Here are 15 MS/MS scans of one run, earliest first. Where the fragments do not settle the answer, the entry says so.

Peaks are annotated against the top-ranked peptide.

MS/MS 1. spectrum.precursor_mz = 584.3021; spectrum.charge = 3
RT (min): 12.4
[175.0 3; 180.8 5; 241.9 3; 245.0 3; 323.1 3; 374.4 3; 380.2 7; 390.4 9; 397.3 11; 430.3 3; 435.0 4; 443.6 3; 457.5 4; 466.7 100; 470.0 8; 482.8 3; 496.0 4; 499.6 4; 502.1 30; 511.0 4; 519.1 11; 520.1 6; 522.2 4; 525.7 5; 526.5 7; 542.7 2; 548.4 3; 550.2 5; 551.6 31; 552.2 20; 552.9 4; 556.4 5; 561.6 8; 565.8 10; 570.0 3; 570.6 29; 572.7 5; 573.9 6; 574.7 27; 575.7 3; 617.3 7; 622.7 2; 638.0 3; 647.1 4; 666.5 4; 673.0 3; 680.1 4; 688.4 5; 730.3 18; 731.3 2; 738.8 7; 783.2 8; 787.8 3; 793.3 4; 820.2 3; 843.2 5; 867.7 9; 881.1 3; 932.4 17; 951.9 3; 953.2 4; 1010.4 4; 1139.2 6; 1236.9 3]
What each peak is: -
Peptide call: unknown

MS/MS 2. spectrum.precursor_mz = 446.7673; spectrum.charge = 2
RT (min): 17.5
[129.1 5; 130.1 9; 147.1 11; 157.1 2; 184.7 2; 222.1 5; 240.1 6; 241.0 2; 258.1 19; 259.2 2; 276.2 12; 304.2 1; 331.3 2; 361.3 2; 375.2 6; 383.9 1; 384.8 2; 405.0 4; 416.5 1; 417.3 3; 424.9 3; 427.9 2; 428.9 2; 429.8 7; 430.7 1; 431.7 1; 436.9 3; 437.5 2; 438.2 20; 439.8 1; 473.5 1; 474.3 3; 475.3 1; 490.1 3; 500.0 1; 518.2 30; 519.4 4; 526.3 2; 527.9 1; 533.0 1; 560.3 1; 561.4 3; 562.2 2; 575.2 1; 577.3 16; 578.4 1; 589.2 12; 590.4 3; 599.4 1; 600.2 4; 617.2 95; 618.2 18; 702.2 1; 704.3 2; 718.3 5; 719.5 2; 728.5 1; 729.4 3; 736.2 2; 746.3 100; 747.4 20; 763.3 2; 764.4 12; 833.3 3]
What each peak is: {"y1": 147.1, "y3": 375.2, "y5": 589.2, "b3": 405.0, "b4": 518.2, "b5": 617.2, "b6": 746.3, "y1-NH3": 130.1, "y2-H2O": 258.1, "b5-NH3": 600.2, "b6-NH3": 729.4, "y2 or a2": 276.2, "y5 M+1": 590.4, "b5 M+1": 618.2, "b6 M+1": 747.4}
Peptide call: RFTIVEK 90%
Precursor mass error: +2.5 ppm

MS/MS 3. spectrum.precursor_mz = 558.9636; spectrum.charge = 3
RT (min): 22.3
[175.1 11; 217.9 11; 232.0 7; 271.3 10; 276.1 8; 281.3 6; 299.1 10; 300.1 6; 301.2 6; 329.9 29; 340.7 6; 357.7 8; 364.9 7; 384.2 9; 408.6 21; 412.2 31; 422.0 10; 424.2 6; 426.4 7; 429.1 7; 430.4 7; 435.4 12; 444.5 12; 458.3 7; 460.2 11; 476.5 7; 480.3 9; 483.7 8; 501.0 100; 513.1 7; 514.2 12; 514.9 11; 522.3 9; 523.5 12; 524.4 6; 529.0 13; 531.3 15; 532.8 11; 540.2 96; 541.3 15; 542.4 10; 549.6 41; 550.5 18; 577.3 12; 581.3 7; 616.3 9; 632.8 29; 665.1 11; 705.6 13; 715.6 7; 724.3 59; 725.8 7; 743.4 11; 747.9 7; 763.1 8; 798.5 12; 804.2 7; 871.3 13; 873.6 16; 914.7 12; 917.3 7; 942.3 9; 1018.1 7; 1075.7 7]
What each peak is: -
Peptide call: no reliable match

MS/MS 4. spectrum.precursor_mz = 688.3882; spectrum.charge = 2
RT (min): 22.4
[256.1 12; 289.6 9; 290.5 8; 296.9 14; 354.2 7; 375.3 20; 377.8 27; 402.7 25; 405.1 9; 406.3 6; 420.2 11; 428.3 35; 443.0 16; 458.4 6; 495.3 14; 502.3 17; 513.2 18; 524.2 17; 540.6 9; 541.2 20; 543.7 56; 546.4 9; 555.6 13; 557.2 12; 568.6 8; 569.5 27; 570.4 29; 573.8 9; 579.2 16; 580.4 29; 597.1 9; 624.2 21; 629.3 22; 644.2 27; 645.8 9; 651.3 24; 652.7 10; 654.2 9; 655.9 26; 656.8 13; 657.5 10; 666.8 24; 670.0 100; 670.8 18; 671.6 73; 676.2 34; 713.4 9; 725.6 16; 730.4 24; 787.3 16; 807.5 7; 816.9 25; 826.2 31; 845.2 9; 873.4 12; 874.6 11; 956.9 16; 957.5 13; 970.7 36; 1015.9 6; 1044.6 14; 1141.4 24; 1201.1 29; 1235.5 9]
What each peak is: -
Peptide call: unassigned

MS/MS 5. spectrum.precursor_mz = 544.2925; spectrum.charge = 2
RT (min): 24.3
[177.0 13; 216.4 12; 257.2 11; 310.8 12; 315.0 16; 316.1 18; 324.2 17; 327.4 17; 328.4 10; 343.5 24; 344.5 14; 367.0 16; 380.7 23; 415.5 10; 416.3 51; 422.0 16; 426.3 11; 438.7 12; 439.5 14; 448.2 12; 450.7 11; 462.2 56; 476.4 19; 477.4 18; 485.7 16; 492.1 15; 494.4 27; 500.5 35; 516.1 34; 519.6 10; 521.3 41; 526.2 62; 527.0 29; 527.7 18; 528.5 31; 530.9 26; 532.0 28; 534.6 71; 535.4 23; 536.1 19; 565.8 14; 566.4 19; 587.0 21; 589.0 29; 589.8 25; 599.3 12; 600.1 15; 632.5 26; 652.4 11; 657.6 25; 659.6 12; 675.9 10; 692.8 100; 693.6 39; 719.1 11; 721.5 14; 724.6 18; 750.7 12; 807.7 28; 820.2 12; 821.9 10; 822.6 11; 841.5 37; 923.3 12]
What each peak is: -
Peptide call: unassigned

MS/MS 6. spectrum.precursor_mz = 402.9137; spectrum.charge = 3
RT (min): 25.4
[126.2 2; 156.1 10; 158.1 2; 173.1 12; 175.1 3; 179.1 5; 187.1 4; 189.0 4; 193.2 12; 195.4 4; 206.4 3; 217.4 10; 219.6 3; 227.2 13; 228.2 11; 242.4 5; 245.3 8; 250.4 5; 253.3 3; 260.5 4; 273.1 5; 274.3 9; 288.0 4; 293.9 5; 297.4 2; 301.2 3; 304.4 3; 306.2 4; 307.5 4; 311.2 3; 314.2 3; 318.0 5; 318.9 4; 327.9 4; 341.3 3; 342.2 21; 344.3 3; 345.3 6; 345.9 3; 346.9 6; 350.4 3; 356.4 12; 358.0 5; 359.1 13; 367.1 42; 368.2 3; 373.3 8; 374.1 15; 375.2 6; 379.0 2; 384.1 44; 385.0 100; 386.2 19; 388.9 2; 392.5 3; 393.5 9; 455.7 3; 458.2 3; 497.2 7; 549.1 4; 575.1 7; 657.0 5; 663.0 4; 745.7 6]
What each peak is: -
Peptide call: none found

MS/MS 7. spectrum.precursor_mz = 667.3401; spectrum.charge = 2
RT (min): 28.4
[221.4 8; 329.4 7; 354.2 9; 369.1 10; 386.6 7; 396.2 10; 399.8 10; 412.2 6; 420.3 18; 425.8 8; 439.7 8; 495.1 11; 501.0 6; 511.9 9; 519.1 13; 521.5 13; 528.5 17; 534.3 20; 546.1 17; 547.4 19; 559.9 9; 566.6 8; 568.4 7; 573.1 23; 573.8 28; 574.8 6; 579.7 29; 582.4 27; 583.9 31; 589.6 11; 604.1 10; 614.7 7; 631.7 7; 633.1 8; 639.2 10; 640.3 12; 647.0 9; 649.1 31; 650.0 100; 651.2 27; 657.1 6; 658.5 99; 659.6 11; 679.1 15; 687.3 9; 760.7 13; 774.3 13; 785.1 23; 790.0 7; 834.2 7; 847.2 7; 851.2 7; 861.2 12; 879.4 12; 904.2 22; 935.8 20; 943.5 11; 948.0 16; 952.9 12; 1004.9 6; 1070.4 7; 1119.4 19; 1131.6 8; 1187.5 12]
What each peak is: -
Peptide call: unidentified

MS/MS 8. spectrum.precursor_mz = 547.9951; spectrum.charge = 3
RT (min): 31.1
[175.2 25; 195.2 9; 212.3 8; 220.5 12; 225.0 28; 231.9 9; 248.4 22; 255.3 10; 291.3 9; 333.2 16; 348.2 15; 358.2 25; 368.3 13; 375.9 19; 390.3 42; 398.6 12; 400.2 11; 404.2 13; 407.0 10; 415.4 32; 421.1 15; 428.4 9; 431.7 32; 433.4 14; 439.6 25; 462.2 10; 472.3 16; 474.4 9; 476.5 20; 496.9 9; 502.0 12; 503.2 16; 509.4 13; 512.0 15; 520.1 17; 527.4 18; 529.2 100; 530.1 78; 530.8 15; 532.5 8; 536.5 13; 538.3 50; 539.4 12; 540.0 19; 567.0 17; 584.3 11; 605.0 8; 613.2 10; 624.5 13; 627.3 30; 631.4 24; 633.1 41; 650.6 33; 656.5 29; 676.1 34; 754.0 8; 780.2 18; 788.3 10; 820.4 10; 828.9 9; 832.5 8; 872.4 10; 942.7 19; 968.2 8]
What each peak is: -
Peptide call: no reliable match

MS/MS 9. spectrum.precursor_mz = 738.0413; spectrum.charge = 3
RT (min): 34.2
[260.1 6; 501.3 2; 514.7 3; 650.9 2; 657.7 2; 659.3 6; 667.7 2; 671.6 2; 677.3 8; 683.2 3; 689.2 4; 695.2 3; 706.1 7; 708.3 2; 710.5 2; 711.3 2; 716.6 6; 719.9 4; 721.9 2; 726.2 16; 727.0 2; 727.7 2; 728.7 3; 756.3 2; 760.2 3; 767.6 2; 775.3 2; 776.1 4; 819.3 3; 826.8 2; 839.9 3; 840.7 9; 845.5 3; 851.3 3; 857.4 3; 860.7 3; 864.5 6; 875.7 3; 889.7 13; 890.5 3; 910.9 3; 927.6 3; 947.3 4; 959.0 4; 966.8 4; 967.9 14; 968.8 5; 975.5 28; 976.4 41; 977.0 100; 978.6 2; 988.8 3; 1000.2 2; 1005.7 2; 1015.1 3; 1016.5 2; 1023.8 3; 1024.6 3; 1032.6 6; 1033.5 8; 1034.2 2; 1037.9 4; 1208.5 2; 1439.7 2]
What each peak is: -
Peptide call: no peptide assigned

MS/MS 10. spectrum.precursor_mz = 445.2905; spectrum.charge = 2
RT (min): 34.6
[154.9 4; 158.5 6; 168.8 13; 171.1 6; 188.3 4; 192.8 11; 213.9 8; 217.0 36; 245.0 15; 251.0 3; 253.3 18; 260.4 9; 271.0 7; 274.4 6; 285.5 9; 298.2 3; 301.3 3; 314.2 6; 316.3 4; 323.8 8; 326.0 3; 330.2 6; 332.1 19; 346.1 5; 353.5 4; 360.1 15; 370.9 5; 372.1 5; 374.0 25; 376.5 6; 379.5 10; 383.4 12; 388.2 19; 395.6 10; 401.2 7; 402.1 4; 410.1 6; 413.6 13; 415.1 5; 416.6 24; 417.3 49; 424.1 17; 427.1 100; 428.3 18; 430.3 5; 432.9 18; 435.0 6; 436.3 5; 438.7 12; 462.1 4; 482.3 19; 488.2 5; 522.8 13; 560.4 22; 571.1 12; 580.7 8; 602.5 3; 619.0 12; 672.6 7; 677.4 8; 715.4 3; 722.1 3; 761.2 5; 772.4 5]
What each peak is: -
Peptide call: no peptide assigned

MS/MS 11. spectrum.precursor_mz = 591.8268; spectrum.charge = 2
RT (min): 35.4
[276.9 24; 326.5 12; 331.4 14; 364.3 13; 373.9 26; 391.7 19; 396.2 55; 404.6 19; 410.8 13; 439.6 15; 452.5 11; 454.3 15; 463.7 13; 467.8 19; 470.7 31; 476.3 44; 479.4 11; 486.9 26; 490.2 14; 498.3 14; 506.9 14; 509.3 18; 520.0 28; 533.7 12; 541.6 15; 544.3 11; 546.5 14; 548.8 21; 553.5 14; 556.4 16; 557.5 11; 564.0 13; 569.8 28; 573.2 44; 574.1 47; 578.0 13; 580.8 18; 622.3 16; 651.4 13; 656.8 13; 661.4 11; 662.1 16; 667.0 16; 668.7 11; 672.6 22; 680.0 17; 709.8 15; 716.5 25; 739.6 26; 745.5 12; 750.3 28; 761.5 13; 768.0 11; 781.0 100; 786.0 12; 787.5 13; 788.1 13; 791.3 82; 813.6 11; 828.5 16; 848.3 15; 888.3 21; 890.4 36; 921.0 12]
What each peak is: -
Peptide call: unassigned

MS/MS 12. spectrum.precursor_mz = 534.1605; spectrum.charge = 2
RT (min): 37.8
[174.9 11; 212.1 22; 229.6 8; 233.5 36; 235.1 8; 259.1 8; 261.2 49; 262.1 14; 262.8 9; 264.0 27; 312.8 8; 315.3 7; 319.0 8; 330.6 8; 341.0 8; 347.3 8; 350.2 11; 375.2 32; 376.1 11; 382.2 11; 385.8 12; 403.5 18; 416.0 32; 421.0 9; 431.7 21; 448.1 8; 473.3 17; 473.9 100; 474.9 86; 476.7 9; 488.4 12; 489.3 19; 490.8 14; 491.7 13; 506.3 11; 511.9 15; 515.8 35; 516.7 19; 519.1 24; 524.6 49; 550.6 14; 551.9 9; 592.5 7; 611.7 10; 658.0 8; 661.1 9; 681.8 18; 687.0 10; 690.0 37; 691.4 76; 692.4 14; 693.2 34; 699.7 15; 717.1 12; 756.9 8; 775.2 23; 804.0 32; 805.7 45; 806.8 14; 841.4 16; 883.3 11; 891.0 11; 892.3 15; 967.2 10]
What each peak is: -
Peptide call: unidentified

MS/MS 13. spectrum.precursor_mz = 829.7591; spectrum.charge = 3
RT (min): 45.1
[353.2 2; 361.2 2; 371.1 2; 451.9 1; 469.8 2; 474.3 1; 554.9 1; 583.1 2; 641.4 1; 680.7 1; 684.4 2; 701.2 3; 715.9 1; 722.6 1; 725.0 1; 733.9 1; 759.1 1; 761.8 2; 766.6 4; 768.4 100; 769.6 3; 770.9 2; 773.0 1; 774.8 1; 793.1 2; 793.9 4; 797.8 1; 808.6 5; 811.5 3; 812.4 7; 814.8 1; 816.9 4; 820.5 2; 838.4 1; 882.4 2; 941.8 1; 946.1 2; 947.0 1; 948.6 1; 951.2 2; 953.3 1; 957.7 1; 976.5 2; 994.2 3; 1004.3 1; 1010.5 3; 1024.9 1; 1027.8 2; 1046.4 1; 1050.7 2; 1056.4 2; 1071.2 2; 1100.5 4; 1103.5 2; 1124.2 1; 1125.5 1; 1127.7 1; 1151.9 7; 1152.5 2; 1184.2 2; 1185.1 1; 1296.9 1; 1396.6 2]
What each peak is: {"y18++": 1010.5, "y20++": 1152.5, "y20+++": 768.4, "y8-H2O": 812.4}
Peptide call: ALPWEQILPM[+15.9949]DAEFPVSGKSQK 90%
Precursor mass error: +1.6 ppm

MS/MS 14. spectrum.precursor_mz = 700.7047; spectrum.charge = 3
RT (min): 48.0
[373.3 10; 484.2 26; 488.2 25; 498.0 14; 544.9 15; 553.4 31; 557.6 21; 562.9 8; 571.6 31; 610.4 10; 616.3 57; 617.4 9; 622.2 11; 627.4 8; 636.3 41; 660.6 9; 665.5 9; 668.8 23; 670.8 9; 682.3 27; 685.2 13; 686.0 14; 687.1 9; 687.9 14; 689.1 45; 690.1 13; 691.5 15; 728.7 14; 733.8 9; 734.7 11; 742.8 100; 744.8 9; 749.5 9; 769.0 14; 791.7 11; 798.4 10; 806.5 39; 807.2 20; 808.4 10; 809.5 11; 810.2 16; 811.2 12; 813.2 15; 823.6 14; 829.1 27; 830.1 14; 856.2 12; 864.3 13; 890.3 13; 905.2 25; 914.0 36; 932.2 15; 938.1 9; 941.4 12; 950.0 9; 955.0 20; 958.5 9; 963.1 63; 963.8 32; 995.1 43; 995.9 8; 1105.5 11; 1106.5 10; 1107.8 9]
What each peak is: -
Peptide call: no peptide assigned

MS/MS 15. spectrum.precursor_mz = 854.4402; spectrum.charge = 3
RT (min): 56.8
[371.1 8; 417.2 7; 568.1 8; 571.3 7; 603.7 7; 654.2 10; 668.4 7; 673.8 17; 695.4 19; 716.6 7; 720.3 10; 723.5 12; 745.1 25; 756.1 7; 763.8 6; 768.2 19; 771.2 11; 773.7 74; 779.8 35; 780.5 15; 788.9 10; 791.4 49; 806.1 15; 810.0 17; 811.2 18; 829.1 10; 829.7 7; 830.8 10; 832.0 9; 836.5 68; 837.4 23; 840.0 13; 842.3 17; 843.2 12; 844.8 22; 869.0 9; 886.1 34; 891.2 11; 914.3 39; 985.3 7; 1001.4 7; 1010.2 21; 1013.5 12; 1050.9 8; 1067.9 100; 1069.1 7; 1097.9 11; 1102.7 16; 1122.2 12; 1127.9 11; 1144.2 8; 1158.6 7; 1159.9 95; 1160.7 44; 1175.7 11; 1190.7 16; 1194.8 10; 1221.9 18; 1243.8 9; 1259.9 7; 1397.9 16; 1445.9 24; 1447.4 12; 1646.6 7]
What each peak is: {"y13": 1445.9, "y13++": 723.5, "y14++": 779.8, "y15++": 829.7, "y16++": 886.1, "y18++": 1010.2, "y19++": 1067.9, "y21++": 1159.9, "y21+++": 773.7, "b7": 791.4, "b19++": 1050.9, "b21++": 1158.6, "b9-H2O": 985.3, "y12++ or y18+++": 673.8}
Peptide call: EINADM[+15.9949]TIVLVTHDLM[+15.9949]AISSEVK 95%
Precursor mass error: +8.7 ppm

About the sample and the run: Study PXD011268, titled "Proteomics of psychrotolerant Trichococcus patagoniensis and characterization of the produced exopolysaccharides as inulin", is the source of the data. The analysed material came from Trichococcus patagoniensis. Recorded for this sample: strain: DSM 18806T; material: cells; treatment: growth at 0 °C; extract: French press lysate, in-gel tryptic digest; fraction: gel slice c. Peptides were produced with trypsin as the protease. MS/MS on LTQ Orbitrap, fragmentation by CID. Fragment tolerance: 0.5 m/z.